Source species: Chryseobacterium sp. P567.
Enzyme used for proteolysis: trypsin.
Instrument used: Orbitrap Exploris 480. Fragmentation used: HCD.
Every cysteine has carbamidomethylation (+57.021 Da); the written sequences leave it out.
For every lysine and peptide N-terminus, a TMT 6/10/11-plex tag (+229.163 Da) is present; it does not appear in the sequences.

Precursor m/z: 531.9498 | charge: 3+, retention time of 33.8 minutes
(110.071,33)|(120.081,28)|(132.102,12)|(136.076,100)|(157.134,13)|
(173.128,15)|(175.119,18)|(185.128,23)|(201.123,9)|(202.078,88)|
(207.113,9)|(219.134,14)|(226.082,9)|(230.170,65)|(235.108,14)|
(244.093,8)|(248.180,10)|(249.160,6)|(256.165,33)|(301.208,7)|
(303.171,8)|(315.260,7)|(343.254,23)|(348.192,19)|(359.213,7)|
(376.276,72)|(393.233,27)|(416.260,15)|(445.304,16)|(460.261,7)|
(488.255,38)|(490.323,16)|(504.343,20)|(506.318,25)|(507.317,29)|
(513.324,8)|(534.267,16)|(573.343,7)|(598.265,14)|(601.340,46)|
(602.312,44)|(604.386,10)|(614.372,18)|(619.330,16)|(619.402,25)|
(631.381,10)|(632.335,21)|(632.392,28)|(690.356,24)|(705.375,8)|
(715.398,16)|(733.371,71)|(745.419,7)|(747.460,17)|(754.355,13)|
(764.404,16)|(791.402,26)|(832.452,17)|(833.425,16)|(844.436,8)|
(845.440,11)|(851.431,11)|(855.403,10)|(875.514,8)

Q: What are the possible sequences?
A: AWDLENEMK (98%)

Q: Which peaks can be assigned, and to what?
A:
- 376.276: y(1)
- 507.317: y(2)
- 301.208: b(1)
- 602.312: b(3)
- 715.398: b(4)
- 844.436: b(5)
- 619.330: y(3)-NH3
- 733.371: y(4)-NH3
- 488.255: y(6)-NH3 2+
- 230.170: cleaved tag

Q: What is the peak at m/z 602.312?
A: The ion observed at m/z 602.312 is b(3). It represents the first 3 residues (AWD), charge 1+.